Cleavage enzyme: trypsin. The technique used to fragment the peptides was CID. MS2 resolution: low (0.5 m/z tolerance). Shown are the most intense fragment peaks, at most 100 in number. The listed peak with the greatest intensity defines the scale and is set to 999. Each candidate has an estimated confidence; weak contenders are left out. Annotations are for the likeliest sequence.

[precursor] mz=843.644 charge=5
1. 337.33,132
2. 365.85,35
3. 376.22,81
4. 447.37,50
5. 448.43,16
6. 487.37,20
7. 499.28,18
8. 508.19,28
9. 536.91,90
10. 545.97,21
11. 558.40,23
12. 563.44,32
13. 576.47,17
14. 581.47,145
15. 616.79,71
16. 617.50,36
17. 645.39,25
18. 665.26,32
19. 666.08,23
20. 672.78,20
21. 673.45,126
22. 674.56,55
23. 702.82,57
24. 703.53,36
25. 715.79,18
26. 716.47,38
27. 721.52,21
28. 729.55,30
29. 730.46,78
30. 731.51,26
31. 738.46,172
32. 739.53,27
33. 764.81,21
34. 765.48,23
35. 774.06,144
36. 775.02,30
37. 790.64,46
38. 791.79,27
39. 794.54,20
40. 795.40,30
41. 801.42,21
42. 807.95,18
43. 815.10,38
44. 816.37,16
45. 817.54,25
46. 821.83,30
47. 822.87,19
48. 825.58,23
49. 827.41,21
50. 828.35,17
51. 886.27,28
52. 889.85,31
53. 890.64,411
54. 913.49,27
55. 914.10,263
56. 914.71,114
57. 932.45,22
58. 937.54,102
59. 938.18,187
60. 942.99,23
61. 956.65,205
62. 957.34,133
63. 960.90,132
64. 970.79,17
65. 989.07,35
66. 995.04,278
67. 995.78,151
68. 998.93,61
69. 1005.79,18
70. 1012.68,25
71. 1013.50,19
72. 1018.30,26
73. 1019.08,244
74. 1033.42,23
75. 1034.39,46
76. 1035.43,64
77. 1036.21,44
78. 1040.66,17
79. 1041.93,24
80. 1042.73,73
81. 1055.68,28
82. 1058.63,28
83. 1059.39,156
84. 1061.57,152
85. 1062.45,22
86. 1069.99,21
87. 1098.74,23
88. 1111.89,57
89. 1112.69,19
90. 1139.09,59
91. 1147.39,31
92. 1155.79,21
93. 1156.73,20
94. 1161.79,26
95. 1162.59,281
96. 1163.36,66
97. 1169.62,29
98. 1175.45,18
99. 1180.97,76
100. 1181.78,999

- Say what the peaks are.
  337.33 y4++; 376.22 y1; 447.37 y2; 448.43 y2 isotope; 487.37 b3; 581.47 b11++; 645.39 b5; 673.45 y4; 674.56 y4 isotope; 716.47 b6; 730.46 y5; 731.51 y5 isotope; 738.46 b15++; 774.06 b16++; 801.42 y6; 890.64 y20+++; 914.10 y21+++; 932.45 b8; 956.65 y23+++; 995.04 y24+++; 1033.42 b9; 1061.57 y27+++; 1162.59 b31+++

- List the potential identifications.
  (tmt)-AGEASAESTGAADGAAPEEGEAK(tmt)K(tmt)TEAPAAAGPEAK(tmt), probability 99%

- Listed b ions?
  b3, b5, b6, b8, b9, b11, b15, b16 and b31.

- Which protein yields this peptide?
  Brain acid soluble protein 1 (Basp1, Q91XV3), residues 124 to 159.